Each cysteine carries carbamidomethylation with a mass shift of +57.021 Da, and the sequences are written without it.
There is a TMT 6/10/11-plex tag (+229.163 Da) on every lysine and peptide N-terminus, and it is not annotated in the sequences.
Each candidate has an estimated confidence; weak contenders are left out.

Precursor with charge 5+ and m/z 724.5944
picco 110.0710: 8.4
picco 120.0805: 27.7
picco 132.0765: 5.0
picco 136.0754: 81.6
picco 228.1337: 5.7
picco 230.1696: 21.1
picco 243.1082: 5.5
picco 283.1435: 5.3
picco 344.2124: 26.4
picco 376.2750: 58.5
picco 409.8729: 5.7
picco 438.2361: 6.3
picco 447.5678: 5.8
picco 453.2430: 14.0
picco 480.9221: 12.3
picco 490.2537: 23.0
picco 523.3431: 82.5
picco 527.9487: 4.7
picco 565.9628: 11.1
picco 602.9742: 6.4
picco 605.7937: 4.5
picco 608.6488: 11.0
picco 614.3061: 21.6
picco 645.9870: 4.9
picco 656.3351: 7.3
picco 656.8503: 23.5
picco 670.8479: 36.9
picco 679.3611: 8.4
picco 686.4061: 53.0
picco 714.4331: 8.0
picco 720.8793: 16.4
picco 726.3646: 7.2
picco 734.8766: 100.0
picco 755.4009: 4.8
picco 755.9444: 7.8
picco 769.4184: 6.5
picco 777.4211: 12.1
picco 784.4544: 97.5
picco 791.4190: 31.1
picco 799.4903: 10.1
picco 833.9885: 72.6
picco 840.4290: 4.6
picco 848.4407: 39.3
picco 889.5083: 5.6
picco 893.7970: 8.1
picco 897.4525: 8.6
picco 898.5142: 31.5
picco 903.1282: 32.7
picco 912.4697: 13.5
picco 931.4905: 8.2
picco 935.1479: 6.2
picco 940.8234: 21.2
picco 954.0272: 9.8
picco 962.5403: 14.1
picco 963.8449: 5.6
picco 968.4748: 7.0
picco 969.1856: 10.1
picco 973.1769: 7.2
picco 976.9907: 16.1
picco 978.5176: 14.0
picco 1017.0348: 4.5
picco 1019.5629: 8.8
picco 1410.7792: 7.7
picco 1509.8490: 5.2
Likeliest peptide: NPYSHRENLQLNQEVGAIREELLYFK
P(correct): 0.99
Molecular formula: C157[13C]8H258N42[15N]2O47
Calculated monoisotopic mass: 3617.9360 Da
Share of listed intensity explained: 83%
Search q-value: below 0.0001
Measured neutral mass: 3617.936 Da
Order not fixed by the main ion series: P2-N8, A17-E21
Labelled peaks: y1 = 376.2750, y2 = 523.3431, y3 = 686.4061, y4 = 799.4903, y10^2 = 755.9444, y11^2 = 784.4544, y12^2 = 833.9885, y13^2 = 898.5142, y14^2 = 962.5403, y15^2 = 1019.5629, b1 = 344.2124, b8^2 = 614.3061, b8^3 = 409.8729, b9^2 = 670.8479, b9^3 = 447.5678, b10^2 = 734.8766, b10^3 = 490.2537, b11^2 = 791.4190, b11^3 = 527.9487, b12^2 = 848.4407, b12^3 = 565.9628, b13^2 = 912.4697, b13^3 = 608.6488, b14^2 = 976.9907, b21^3 = 903.1282, b22^3 = 940.8234, b23^3 = 978.5176, y13-H2O^2 = 889.5083, y14-NH3^2 = 954.0272, b8-NH3^2 = 605.7937, b10-NH3^2 = 726.3646, b14-NH3^2 = 968.4748, int(NL) = 228.1337, int(NQ) = 243.1082, imm. H = 110.0710, imm. F = 120.0805, imm. Y = 136.0754, tag ion = 230.1696

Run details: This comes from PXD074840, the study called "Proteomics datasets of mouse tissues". Taxon: Mus musculus. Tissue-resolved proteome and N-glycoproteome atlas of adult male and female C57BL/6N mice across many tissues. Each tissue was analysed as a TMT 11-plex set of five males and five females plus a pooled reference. Sample details: strain: C57BL/6N; sex: male and female mixed in TMT set. The digest was prepared with trypsin. The fragmentation method was HCD, and the measurements were made on Orbitrap Exploris 240.